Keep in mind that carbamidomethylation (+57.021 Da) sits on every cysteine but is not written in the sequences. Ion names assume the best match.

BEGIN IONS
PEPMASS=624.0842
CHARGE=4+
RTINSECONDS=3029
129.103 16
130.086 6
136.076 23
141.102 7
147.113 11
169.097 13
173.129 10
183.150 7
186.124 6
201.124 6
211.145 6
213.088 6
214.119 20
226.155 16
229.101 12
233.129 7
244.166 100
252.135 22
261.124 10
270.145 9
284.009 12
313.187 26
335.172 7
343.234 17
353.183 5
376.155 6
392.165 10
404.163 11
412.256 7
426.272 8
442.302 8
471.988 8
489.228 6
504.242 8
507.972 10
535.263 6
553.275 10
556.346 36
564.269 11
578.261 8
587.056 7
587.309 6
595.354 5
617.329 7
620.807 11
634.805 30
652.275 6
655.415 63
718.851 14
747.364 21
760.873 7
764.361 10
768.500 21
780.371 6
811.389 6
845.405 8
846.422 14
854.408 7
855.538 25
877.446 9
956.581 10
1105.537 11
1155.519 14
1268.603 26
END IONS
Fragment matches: 147.11: y1 +K, 244.17: y2 +P, 343.23: y3 +V, 442.30: y4 +V, 556.35: y5 +N, 655.42: y6 +V, 768.50: y7 +L, 855.54: y8 +S, 956.58: y9 +T, 211.15: b2 +LP, 617.33: b5 +DYK, 877.45: b7 +PY, 1105.54: b9 +PM, 553.28: b9^2, 1268.60: b10 +Y, 634.81: b10^2, 718.85: b12^2 +PA, 129.10: y1-18, 130.09: y1-17, 226.16: y2-18, 811.39: b14-17^2, 854.41: b15-18^2, 183.15: a2, 141.10: internal PA-28, 169.10: internal PA, 173.13: internal SL-28, 186.12: internal VN-28, 201.12: internal SL, 213.09: internal PD, 214.12: internal VN, 229.10: internal PM, 233.13: internal PY-28, 252.14: internal PAT-18, 261.12: internal PY, 270.15: internal PAT, 313.19: internal VNV, 392.17: internal YPM, 412.26: internal VNVV, 426.27: internal LVNV, 504.24: internal PDYK, 764.36: internal PDYKPY, 136.08: imm Y
Peptide: LPDYKPYPMYPATTSLVNVVPK
ID confidence: 0.99
Modifications: none | Formula: C118H181N25O32S | Backbone bonds with an ion: 15 of 21 | Order not fixed by the main ion series: L1-P2, D3-K5, P6-Y7, P8-M9, P11-A12

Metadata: The origin of the sample is Homo sapiens. Proteins were cut into peptides with trypsin. Ions fragmented via HCD.